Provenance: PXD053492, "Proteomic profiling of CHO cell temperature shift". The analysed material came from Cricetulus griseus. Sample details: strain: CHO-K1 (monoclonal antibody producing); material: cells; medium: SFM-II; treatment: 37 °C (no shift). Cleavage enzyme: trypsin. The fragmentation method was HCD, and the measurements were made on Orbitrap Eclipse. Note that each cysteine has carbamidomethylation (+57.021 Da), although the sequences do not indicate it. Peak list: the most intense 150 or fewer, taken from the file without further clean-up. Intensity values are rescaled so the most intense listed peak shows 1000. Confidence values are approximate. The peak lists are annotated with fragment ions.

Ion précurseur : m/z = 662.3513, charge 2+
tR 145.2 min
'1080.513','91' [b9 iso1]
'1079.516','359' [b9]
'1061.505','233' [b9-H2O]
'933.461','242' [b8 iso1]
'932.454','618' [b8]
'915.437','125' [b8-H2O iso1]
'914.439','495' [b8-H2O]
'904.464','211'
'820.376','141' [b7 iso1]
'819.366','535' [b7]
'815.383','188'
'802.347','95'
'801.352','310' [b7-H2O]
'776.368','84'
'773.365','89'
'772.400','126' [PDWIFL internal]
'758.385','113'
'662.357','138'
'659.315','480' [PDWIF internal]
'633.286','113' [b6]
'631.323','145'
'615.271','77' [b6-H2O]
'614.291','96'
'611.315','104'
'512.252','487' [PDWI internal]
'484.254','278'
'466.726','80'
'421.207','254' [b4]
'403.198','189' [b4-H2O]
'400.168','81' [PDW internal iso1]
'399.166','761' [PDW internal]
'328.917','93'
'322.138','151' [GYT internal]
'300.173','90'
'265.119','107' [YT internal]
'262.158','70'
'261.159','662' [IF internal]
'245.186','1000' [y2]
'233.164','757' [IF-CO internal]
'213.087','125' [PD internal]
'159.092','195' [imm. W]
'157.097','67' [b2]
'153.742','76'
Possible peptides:
* VGYTPDWIFLL	99%
Share of listed intensity explained: 82%
Order not shown by the fragments: V1-G2, Y3-T4, P5-D6